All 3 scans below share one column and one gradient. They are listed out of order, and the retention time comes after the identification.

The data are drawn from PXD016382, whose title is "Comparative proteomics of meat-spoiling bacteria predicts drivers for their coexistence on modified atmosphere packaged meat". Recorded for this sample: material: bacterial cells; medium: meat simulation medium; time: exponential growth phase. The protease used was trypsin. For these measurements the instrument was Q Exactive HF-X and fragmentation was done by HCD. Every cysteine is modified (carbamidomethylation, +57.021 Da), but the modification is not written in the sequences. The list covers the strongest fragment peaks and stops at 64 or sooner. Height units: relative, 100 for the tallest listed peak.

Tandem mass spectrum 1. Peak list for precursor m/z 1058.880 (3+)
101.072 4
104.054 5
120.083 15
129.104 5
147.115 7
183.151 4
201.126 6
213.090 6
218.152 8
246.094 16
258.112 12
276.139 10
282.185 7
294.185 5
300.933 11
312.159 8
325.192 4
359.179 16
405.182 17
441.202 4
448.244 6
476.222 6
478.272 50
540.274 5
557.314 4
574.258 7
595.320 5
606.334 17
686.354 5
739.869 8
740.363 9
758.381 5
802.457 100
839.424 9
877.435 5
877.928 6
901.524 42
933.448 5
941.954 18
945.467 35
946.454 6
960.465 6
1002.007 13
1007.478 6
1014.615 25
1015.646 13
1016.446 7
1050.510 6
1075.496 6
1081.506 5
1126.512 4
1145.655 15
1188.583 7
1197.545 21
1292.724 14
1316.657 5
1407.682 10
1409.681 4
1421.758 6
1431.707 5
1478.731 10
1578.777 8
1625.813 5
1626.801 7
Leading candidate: MNIINGGSHSDAPIAFQEFMIVPVGAPSFK - 99%
Peak annotations:
101.072 Q immonium
104.054 M immonium
120.083 F immonium
129.104 y1-H2O+
147.115 y1+
246.094 b2+
258.112 internal QE
276.139 internal FQ
282.185 internal API
294.185 y2+
325.192 internal PVGA
359.179 b3+
405.182 internal FQE
476.222 internal AFQE
478.272 y4+
557.314 internal PIAFQ
606.334 y6+
739.869 b15++
802.457 y8+
877.435 b17++
901.524 y9+
933.448 b18-NH3++
941.954 b18++
1014.615 y10+
1126.512 b11+
1145.655 y11+
1197.545 b12+
1292.724 y12+
1407.682 b14+
1421.758 y13+
1478.731 b15+
1625.813 b16+
RT (min): 63.8

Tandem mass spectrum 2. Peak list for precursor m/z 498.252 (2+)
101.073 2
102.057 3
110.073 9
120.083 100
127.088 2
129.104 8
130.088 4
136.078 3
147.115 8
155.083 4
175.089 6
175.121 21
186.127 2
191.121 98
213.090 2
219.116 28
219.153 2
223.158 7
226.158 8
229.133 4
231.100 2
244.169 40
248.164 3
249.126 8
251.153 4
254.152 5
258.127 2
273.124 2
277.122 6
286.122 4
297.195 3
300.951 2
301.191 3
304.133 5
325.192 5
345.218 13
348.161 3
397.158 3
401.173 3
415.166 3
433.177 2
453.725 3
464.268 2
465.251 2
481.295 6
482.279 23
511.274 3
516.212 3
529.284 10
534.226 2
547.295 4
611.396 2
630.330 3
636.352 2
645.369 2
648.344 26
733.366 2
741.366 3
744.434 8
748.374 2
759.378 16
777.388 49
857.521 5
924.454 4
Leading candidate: AFETW(+15.99)TPK - 90%
Peak annotations:
102.057 E immonium
120.083 F immonium
129.104 y1-H2O+
130.088 y1-NH3+
147.115 y1+
191.121 a2+
213.090 internal ET-H2O
219.116 b2+
226.158 y2-H2O+
231.100 internal ET
244.169 y2+
249.126 internal FE-CO
277.122 internal FE
286.122 internal TW(+15.99)-H2O
304.133 internal TW(+15.99)
345.218 y3+
348.161 b3+
415.166 internal ETW(+15.99)-H2O
433.177 internal ETW(+15.99)
453.725 y7-H2O++
529.284 y4-H2O+
534.226 internal ETW(+15.99)T
547.295 y4+
630.330 y5-H2O+
648.344 y5+
759.378 y6-H2O+
777.388 y6+
924.454 y7+
RT (min): 38.3

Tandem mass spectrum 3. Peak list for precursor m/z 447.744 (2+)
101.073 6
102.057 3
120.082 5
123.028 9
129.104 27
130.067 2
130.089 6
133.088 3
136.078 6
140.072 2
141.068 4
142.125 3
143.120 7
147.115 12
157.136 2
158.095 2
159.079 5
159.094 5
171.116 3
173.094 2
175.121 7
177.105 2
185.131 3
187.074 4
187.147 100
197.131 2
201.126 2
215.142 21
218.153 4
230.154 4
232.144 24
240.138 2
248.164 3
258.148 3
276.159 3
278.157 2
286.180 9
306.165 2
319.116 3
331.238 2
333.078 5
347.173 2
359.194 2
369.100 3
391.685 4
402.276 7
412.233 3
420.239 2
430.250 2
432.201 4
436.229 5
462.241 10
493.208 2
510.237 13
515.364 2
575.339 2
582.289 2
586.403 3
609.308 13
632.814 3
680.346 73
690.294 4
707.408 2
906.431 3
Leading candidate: TIAVYDGR - 99%
Peak annotations:
136.078 Y immonium
143.120 internal AV-CO
157.136 internal IA-CO
158.095 y1-NH3+
171.116 internal AV
175.121 y1+
185.131 internal IA
187.147 a2+
197.131 b2-H2O+
215.142 b2+
232.144 y2+
286.180 b3+
347.173 y3+
493.208 y4-NH3+
510.237 y4+
609.308 y5+
680.346 y6+
RT (min): 34.8